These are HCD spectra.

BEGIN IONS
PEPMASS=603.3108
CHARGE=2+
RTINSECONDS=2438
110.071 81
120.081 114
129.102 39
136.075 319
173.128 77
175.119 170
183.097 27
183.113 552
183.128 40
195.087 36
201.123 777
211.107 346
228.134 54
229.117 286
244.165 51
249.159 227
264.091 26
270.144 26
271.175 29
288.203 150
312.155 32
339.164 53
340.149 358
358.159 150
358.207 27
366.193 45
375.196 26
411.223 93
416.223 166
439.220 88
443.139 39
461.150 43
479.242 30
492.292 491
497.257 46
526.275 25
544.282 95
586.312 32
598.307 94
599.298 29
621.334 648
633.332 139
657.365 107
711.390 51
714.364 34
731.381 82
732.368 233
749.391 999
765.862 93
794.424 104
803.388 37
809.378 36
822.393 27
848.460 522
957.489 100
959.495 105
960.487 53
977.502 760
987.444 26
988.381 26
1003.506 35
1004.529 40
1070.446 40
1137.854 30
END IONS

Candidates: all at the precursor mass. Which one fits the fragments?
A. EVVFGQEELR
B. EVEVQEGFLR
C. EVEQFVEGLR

Answer: B (EVEVQEGFLR). b and y ions that find a matching peak: 6 for A, 10 for B and 7 for C.

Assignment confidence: almost certain
Assignments: 120.081 = imm(F); 175.119 = y1; 201.123 = a2; 211.107 = b2-H2O; 228.134 = int. VQ; 229.117 = b2; 271.175 = y2-NH3; 288.203 = y2; 340.149 = b3-H2O; 358.159 = b3; 366.193 = y6-H2O 2+; 375.196 = y6 2+; 416.223 = y7-NH3 2+; 439.220 = b4-H2O; 492.292 = y4; 621.334 = y5; 731.381 = y6-H2O; 732.368 = y6-NH3; 749.391 = y6; 848.460 = y7; 959.495 = y8-H2O; 977.502 = y8